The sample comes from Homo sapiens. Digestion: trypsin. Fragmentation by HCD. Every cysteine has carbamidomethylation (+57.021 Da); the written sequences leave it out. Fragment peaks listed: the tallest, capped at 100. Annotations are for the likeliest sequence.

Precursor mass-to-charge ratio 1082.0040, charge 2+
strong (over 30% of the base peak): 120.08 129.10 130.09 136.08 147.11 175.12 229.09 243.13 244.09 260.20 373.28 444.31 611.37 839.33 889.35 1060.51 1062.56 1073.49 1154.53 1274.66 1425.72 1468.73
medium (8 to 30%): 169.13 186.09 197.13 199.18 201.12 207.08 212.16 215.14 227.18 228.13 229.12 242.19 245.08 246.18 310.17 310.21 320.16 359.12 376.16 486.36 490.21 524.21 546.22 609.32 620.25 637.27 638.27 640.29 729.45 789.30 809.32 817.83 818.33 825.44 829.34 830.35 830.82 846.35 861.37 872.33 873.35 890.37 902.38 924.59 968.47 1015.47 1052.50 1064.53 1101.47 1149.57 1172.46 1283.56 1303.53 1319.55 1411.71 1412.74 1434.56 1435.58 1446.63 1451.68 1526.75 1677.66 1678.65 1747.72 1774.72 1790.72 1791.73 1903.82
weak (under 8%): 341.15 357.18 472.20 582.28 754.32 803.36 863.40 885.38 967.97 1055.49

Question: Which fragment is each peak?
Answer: 147.11 [y_1], 260.20 [y_2], 373.28 [y_3], 486.36 [y_4], 729.45 [y_6], 1062.56 [y_9], 1274.66 [y_11], 1411.71 [y_12], 1526.75 [y_13], 967.97 [y_16 2+], 229.09 [b_2], 376.16 [b_3], 490.21 [b_4], 637.27 [b_5], 889.35 [b_7], 1172.46 [b_10], 1319.55 [b_11], 1434.56 [b_12], 1677.66 [b_14], 839.33 [b_14 2+], 1790.72 [b_15], 1903.82 [b_16], 129.10 [y_1-H2O], 130.09 [y_1-NH3], 242.19 [y_2-H2O], 472.20 [b_4-H2O], 620.25 [b_5-NH3], 872.33 [b_7-NH3], 830.82 [b_14-NH3 2+], 1073.49 [p-NH3 2+], 199.18 [int LI-CO], 215.14 [int EL-CO], 227.18 [int LI], 243.13 [int EL], 244.09 [int NE], 357.18 [int NEL], 359.12 [int DNE], 524.21 [int FNFD], 546.22 [int PDAFD], 120.08 [Imm-F], 1678.65 [b_14 isotope], 1791.73 [b_15 isotope]

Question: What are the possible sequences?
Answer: (carb)-GQFNFDHPDAFDNELILK, very high, 99%